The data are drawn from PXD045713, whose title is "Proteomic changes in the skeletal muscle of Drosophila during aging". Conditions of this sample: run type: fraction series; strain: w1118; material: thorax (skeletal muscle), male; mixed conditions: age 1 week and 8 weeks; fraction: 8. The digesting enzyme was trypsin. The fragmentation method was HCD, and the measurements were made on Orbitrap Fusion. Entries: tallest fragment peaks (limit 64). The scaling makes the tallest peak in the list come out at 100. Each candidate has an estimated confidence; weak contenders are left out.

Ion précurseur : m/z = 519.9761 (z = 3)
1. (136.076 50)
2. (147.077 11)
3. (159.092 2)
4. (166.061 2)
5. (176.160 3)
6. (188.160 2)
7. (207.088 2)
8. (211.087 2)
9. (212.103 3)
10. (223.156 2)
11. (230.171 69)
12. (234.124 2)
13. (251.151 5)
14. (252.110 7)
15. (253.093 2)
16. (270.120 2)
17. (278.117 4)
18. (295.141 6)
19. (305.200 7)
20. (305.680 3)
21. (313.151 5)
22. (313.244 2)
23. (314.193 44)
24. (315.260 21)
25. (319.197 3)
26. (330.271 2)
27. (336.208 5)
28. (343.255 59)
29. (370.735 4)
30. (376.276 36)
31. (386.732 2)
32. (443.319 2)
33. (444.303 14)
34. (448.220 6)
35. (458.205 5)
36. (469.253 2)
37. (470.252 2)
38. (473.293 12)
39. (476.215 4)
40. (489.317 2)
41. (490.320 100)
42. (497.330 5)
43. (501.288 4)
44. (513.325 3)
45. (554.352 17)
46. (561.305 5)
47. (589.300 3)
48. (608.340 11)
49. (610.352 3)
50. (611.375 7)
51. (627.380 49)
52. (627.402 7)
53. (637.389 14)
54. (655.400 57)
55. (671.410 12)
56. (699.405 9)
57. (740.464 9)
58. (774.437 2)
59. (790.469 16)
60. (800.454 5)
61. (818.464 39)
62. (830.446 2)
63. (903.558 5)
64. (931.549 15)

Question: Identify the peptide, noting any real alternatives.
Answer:
1. [TMT6plex]-LPGGTYLHNK[TMT6plex] (almost certain)

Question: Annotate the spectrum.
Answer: 136.08 [imm(Y)], 212.10 [internal-PGG], 223.16 [internal-LH-CO], 230.17 [cleaved tag], 251.15 [internal-LH], 252.11 [internal-HN], 305.68 [y3-NH3^2], 313.15 [internal-PGGT], 314.19 [y3^2], 315.26 [a1], 343.26 [b1], 370.74 [y4^2], 376.28 [y1], 473.29 [y2-NH3], 476.22 [internal-PGGTY], 490.32 [y2], 497.33 [b3], 554.35 [b4], 589.30 [internal-PGGTYL], 608.34 [y9^2], 610.35 [y3-NH3], 627.38 [y3], 627.40 [a5], 637.39 [b5-H2O], 655.40 [b5], 740.46 [y4], 790.47 [a6], 800.45 [b6-H2O], 818.46 [b6], 903.56 [a7], 931.55 [b7]